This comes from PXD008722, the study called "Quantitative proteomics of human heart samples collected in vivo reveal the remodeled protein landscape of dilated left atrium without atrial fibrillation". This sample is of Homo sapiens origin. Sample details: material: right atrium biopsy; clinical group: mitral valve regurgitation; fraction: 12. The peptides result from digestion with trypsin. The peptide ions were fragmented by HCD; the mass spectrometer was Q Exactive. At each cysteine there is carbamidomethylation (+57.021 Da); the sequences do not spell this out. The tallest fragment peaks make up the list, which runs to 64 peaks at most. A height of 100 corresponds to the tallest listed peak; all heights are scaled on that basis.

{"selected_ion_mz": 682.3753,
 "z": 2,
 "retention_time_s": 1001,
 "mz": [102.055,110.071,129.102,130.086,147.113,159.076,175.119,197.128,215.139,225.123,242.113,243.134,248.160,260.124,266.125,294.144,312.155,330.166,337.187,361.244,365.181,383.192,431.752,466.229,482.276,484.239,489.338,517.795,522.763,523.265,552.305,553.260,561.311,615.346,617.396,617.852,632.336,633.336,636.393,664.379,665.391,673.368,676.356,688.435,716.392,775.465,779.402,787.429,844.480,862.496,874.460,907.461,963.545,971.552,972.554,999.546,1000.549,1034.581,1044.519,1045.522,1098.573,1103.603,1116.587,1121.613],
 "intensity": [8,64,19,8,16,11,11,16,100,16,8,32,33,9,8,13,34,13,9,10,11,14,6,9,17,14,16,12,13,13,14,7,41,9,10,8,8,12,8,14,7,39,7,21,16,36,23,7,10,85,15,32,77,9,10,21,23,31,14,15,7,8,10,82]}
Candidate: ELSATSSAQKITK (confidence 0.99)
Modified residues: none; Calculated mass: 1362.7355 Da; Bonds covered: 12 of 12; Measured neutral mass: 1362.736 Da; Residues the ladder does not order: none
Interpreted peaks:
| m/z | ion |
|---|---|
| 102.055 | a1 |
| 129.102 | y1-H2O |
| 130.086 | y1-NH3 |
| 147.113 | y1 |
| 159.076 | int SA |
| 215.139 | a2 |
| 225.123 | b2-H2O |
| 242.113 | int SAT-H2O |
| 243.134 | b2 |
| 248.160 | y2 |
| 260.124 | int SAT |
| 312.155 | b3-H2O |
| 330.166 | b3 |
| 361.244 | y3 |
| 383.192 | b4-H2O |
| 431.752 | y8++ |
| 482.276 | y9++ |
| 484.239 | b5-H2O |
| 489.338 | y4 |
| 517.795 | y10++ |
| 552.305 | y11-H2O++ |
| 561.311 | y11++ |
| 617.396 | y5 |
| 617.852 | y12++ |
| 673.368 | precursor-H2O++ |
| 688.435 | y6 |
| 775.465 | y7 |
| 844.480 | y8-H2O |
| 862.496 | y8 |
| 963.545 | y9 |
| 1034.581 | y10 |
| 1098.573 | b11-H2O |
| 1103.603 | y11-H2O |
| 1116.587 | b11 |
| 1121.613 | y11 |
Another precursor seems to contribute: RHTGVIPTHHQFITNER, charge 3, m/z 681.69; its peaks: y1 175.119, y5 632.336, y6 779.402, y7 907.461, b9 999.546, y8 1044.519